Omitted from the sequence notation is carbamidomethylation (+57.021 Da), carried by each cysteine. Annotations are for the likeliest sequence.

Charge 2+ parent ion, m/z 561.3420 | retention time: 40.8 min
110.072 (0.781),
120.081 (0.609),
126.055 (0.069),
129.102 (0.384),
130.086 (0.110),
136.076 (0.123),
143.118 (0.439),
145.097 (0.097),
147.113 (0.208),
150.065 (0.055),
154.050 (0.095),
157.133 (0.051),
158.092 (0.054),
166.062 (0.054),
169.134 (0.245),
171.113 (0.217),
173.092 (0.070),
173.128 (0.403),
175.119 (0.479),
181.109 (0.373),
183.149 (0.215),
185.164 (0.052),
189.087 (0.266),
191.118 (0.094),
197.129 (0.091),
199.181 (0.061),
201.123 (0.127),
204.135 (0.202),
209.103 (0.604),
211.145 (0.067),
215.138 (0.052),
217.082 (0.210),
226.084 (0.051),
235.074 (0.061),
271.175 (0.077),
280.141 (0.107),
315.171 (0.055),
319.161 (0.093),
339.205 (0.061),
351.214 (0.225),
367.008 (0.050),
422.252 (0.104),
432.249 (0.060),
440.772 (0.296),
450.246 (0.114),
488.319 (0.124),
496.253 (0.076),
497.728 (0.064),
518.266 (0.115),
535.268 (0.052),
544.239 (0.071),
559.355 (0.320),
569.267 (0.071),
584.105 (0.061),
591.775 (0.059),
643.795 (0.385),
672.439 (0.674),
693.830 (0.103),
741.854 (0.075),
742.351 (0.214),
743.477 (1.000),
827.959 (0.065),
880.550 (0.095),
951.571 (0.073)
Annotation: y1 (175.119), y4 (488.319), y5 (559.355), y6 (672.439), y7 (743.477), y8++ (440.772), y9 (951.571), b2 (171.113), b5 (450.246), y1-NH3 (158.092), y2-NH3 (271.175), a2 (143.118), a5 (422.252), int AHA (280.141), immonium H (110.072)
Top hit: GIAHALATVLR
Confidence: almost certain
Modified residues: none; Monoisotopic mass: 1120.6717 Da; Error: -2.0 ppm; Matched intensity: 40%; Cleavages seen: 7 of 10; Order taken from the database: G1-I2, T8-L10

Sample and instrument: Origin (species): Arabidopsis thaliana. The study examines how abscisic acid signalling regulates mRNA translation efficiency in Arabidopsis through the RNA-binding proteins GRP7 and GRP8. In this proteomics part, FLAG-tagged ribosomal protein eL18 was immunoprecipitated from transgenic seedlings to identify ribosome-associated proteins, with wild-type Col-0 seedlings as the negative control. Recorded for this sample: material: seedlings, 3 days old; strain: Col-0; genotype: pACTIN2::FLAG-eL18y transgenic; extract: anti-FLAG immunoprecipitate; method: in-gel digest, nanoLC-MS/MS Q Exactive. Proteins were cut into peptides with trypsin. Ion dissociation was performed by HCD.